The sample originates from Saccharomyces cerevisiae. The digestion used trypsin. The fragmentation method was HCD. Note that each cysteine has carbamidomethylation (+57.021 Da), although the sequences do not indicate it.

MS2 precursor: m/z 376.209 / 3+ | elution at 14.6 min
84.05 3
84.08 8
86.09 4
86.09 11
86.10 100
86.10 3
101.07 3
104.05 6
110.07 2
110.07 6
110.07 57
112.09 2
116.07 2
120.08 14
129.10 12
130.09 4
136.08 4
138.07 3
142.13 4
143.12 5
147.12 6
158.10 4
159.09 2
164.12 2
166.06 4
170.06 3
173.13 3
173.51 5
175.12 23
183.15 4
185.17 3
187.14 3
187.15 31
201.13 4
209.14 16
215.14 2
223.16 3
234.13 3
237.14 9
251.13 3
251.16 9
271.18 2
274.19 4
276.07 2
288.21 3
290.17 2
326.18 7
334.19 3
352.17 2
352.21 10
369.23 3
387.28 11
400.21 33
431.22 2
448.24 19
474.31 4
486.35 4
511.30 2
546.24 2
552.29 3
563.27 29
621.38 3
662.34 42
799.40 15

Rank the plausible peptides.
ITLHVDCLR (high, 99%)

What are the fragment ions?
86.10 is Imm-L/I, 110.07 is Imm-H, 112.09 is Imm-R-NH3, 158.10 is y1-NH3, 175.12 is y1, 187.15 is a2, 209.14 is int HV-CO, 215.14 is b2, 223.16 is int LH-CO, 237.14 is int HV, 251.16 is int LH, 271.18 is y2-NH3, 276.07 is int DC, 288.21 is y2, 334.19 is int TLH-H2O, 352.17 is int HVD, 352.21 is int TLH, 400.21 is y6^2, 431.22 is y3-NH3, 448.24 is y3, 546.24 is y4-NH3, 563.27 is y4, 662.34 is y5, 799.40 is y6

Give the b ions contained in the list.
b2.